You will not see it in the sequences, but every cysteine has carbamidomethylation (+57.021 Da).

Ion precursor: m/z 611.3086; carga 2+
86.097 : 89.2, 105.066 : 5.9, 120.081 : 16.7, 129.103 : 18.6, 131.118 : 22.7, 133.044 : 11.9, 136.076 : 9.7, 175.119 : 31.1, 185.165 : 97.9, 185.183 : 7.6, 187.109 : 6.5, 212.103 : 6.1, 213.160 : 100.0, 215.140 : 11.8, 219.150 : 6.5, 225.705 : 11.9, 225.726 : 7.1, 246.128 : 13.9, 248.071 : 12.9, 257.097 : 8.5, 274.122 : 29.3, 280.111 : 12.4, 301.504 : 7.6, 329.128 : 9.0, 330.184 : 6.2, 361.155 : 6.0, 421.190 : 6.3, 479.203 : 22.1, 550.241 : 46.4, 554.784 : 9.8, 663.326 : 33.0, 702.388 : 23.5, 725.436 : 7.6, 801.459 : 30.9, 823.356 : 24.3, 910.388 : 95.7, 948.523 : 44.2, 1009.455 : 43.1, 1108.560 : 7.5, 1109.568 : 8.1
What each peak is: y1 = 175.119; y4 = 479.203; y5 = 550.241; y6 = 663.326; y7 = 823.356; y8 = 910.388; y9 = 1009.455; b2 = 213.160; a2 = 185.165; int(VS) = 187.109; int(CI-CO) = 246.128; int(SC) = 248.071; int(CI) = 274.122; int(SCI) = 361.155; immonium L/I = 86.097; immonium C(cam) = 133.044
Interpretation: VLVSCIASCGR [99%]
Modified residues: only the fixed ones
Explained intensity: 68%
Bonds covered: 7 of 10
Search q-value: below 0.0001
Measured neutral mass: 1220.603 Da

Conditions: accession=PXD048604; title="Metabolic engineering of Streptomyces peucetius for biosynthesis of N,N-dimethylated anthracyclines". The biological material was derived from Streptomyces peucetius subsp. caesius. Digestion protease: trypsin. The measurements used Q Exactive HF as the mass spectrometer and HCD for fragmentation.